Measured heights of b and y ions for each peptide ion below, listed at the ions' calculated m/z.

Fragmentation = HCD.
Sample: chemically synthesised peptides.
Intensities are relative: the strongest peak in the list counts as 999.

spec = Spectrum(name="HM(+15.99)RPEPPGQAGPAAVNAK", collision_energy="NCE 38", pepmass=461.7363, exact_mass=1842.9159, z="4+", moz=[918.425, 764.351, 727.410, 670.388, 667.298, 587.775, 573.336, 559.264, 523.745, 502.298, 459.716, 441.203, 431.261, 431.205, 382.679, 335.698, 334.153, 332.193, 306.813, 287.171, 285.102, 221.105, 218.150, 216.134, 147.113], h=[127, 52, 129, 461, 208, 155, 578, 97, 939, 492, 999, 42, 259, 95, 795, 491, 172, 454, 40, 34, 43, 28, 184, 36, 192], ann=["b8", "b6", "y8", "y7", "b5", "b11++", "y6", "b10++", "b9++", "y5", "b8++", "b3", "y4", "b7++", "b6++", "y7++", "b5++", "y3", "b8+++", "y6++", "b2", "b3++", "y2", "y4++", "y1"])

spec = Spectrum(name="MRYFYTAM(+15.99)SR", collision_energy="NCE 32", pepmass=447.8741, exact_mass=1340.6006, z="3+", moz=[862.392, 761.344, 598.281, 581.271, 480.223, 451.212, 409.186, 288.149, 262.151, 175.119], h=[75, 343, 999, 558, 550, 319, 380, 291, 271, 633], ann=["b6", "b5", "b4", "y5", "y4", "b3", "y3", "b2", "y2", "y1"])

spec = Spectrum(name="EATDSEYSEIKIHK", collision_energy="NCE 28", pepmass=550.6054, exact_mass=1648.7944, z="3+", moz=[854.509, 760.883, 752.352, 725.365, 674.841, 617.327, 573.811, 525.351, 509.290, 427.758, 319.721, 284.172, 201.087, 147.113], h=[109, 101, 63, 615, 917, 999, 317, 73, 423, 90, 44, 116, 48, 356], ann=["y7", "y13++", "b13++", "y12++", "y11++", "y10++", "y9++", "y4", "y8++", "y7++", "y5++", "y2", "b2", "y1"])

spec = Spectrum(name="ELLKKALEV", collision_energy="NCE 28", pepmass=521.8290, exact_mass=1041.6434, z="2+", moz=[925.572, 913.608, 800.524, 796.529, 687.440, 683.445, 612.408, 559.345, 484.313, 463.289, 457.308, 400.766, 398.768, 360.213, 356.218, 344.224, 342.226, 247.129, 243.134, 118.086], h=[206, 25, 999, 474, 802, 721, 83, 472, 28, 839, 582, 493, 45, 55, 111, 33, 117, 239, 939, 265], ann=["b8", "y8", "y7", "b7", "y6", "b6", "b5", "y5", "b4", "b8++", "y8++", "y7++", "b7++", "y3", "b3", "y6++", "b6++", "y2", "b2", "y1"])

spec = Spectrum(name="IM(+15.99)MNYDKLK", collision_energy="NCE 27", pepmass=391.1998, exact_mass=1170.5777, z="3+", moz=[911.466, 784.300, 780.425, 669.273, 666.382, 529.754, 513.243, 506.210, 503.319, 456.236, 392.167, 390.716, 388.292, 333.695, 261.127, 260.197, 252.163, 194.650, 147.113], h=[155, 19, 916, 34, 544, 999, 19, 200, 579, 461, 128, 178, 502, 102, 528, 490, 29, 66, 601], ann=["y7", "b6", "y6", "b5", "y5", "y8++", "b8++", "b4", "y4", "y7++", "b3", "y6++", "y3", "y5++", "b2", "y2", "y4++", "y3++", "y1"])

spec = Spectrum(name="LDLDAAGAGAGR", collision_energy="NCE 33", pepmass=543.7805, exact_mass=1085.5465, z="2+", moz=[973.470, 858.443, 745.359, 727.362, 656.325, 630.332, 599.304, 559.295, 528.266, 488.258, 457.229, 431.236, 429.725, 360.199, 342.202, 315.670, 303.178, 280.151, 232.140, 229.118, 175.119], h=[213, 323, 755, 19, 5, 743, 14, 826, 32, 999, 95, 141, 9, 205, 57, 5, 28, 3, 40, 590, 47], ann=["y11", "y10", "y9", "b8", "b7", "y8", "b6", "y7", "b5", "y6", "b4", "y5", "y10++", "y4", "b3", "y8++", "y3", "y7++", "y2", "b2", "y1"])

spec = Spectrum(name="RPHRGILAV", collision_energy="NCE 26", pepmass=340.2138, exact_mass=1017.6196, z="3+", moz=[830.511, 604.343, 451.278, 415.759, 391.220, 383.240, 359.217, 302.675, 274.164, 254.161, 189.123, 118.086], h=[11, 3, 999, 847, 4, 2, 278, 42, 16, 30, 81, 289], ann=["b7", "b5", "b8++", "b7++", "b3", "y7++", "b6++", "b5++", "b4++", "b2", "y2", "y1"])

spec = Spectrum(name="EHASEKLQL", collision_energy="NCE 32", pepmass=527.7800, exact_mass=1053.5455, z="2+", moz=[923.458, 795.400, 788.451, 717.414, 682.315, 630.382, 554.221, 501.340, 463.259, 462.233, 425.178, 398.203, 373.245, 338.146, 267.109, 260.160, 132.102], h=[32, 111, 566, 289, 81, 87, 133, 116, 434, 176, 52, 91, 40, 283, 999, 187, 80], ann=["b8", "b7", "y7", "y6", "b6", "y5", "b5", "y4", "y8++", "b8++", "b4", "b7++", "y3", "b3", "b2", "y2", "y1"])